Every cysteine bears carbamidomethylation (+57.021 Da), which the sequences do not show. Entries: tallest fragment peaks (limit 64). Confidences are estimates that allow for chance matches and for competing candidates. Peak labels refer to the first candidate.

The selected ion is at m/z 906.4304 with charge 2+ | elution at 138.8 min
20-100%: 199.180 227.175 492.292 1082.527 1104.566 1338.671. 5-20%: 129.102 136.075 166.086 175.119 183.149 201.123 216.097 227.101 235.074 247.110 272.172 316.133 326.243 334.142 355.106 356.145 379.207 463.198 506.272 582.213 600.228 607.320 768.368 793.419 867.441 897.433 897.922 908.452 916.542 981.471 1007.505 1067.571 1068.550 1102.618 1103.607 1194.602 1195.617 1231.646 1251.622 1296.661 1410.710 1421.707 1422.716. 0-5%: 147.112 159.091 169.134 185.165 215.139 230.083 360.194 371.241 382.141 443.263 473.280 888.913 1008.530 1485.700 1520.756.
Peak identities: y1 at 175.12; y4 at 506.27; b6-NH3 at 600.23; y6 at 768.37; y7 at 867.44; parent-H2O^2 at 897.43; parent-NH3^2 at 897.92; y8 at 981.47; y9 at 1082.53; y10 at 1195.62; y11 at 1296.66; y12 at 1410.71
Candidate: QGDTNTITNVFDTVMR
Posterior probability: 99%
Formula: C75H122N22O28S; Calculated mass: 1810.8520 Da; Mass error: -3.2 ppm; Share of listed intensity explained: 24%; Backbone bonds with an ion: 9 of 15; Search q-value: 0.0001; Protein: Membrane-associated phosphatidylinositol transfer protein 2 (Pitpnm2, Q6ZPQ6); Location: 443-458; Protein's organism: Mus musculus; Measured neutral mass: 1810.846 Da
Looks chimeric with: IIVM(+15.99)SFPVDSVDIGFR, charge 2, m/z 905.97; its peaks: b2 at 227.18; b3 at 326.24; y3 at 379.21; b4 at 473.28; y4 at 492.29; y5 at 607.32; y7 at 793.42; y8 at 908.45; y10 at 1104.57; y12 at 1338.67; y13 at 1485.70

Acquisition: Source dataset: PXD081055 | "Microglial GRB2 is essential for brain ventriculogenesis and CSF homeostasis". Organism of origin: Mus musculus. Experimental condition: material: whole brain; genotype: microglia-specific Grb2 knockout (Cx3cr1-Cre Grb2 fl/fl); health: hydrocephalus. Enzyme: trypsin. Recorded with HCD fragmentation (instrument: Q Exactive Plus).